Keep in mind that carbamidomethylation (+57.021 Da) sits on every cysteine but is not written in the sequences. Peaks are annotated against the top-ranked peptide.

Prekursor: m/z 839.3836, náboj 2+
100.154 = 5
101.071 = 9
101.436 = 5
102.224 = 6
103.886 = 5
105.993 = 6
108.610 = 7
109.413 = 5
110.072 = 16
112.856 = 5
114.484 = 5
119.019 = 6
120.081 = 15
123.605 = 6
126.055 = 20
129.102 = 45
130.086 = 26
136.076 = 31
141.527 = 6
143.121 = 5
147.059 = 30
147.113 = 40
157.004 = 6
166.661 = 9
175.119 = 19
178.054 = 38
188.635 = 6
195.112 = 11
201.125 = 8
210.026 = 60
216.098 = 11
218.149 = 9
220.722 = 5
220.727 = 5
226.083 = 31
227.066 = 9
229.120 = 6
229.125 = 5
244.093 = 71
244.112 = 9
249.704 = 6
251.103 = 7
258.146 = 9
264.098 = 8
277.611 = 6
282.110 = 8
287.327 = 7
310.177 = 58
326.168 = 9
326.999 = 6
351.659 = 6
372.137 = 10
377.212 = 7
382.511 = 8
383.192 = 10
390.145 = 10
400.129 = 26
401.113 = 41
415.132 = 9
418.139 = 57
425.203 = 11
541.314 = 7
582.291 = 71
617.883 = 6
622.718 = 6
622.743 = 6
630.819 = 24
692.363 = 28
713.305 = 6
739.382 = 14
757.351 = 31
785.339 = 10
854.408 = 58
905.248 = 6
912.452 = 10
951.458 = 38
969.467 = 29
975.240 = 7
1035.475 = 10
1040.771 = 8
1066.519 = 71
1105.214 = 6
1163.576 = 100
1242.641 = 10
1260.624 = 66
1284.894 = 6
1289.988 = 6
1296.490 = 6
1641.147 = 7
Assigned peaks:
101.071: Imm-Q
129.102: y(1)-H2O
130.086: y(1)-NH3
136.076: Imm-Y
147.113: y(1)
195.112: PP internal
201.125: ID-CO internal
229.120: ID internal
310.177: y(2)
383.192: GPID internal
390.145: a(3)
400.129: b(3)-H2O
401.113: b(3)-NH3
418.139: b(3)
425.203: y(3)
582.291: y(11)(2+)
630.819: y(12)(2+)
692.363: y(6)
912.452: y(8)
951.458: y(9)-H2O
969.467: y(9)
1066.519: y(10)
1163.576: y(11)
1260.624: y(12)
Putative peptide: [+43.0058]-QDMPPPGGYGPIDYK
Confidence: 0.99
Modifications: carbamylation on the N-terminus
Precursor error: +1.3 ppm
Bonds covered: 9 of 14
Source protein: NADH dehydrogenase [ubiquinone] 1 alpha subcomplex subunit 13 (NDUFA13, Q9P0J0)
Species: Homo sapiens
Neutral mass: 1676.753 Da
Residues whose order the peaks leave open: Q1-M3, G8-Y9, G10-I12

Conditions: Biological source: Homo sapiens. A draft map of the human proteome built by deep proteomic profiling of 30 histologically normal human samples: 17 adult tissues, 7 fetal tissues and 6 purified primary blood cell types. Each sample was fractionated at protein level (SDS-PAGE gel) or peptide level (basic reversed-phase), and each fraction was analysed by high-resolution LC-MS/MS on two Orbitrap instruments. Sample details: clinical group: histologically normal; time: adult; material: heart; extract: SDS-PAGE gel protein fractionation; method: gel fractionation, LTQ Orbitrap Velos; fraction: 23. The digestion used trypsin. Fragmentation type: HCD.